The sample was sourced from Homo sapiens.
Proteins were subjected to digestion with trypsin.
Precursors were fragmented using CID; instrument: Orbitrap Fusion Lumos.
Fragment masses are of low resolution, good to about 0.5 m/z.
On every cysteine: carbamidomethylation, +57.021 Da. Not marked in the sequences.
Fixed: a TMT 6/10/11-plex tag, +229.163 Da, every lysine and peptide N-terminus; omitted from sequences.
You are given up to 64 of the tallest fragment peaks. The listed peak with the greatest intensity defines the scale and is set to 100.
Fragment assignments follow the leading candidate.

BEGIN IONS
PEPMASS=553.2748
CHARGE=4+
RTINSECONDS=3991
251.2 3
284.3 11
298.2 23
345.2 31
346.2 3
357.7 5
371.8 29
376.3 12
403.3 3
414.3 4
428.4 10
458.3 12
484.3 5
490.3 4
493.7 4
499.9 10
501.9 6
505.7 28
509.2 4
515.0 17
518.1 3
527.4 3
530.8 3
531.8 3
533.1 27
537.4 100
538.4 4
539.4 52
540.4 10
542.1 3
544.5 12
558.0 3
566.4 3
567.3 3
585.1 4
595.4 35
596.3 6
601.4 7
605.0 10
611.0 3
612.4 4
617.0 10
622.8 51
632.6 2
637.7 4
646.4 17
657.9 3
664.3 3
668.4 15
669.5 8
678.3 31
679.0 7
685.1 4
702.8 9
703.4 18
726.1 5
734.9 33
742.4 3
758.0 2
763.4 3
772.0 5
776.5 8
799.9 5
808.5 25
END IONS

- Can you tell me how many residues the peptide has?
  It contains 13 residues.

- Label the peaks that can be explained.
  m/z 376.3: y1
m/z 539.4: y2
m/z 668.4: y3
m/z 605.0: y7²⁺
m/z 678.3: y8²⁺
m/z 734.9: y9²⁺
m/z 808.5: y10²⁺
m/z 622.8: y12³⁺
m/z 345.2: b1
m/z 458.3: b2
m/z 595.4: b3
m/z 298.2: b3²⁺
m/z 742.4: b4
m/z 371.8: b4²⁺
m/z 428.4: b5²⁺
m/z 501.9: b6²⁺
m/z 566.4: b7²⁺
m/z 646.4: b8²⁺
m/z 703.4: b9²⁺
m/z 772.0: b10²⁺
m/z 515.0: b10³⁺
m/z 596.3: b3+i
m/z 669.5: y3+i

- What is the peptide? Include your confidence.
  1. DLHFLM[Oxidation]ECNHEYK, probability 99%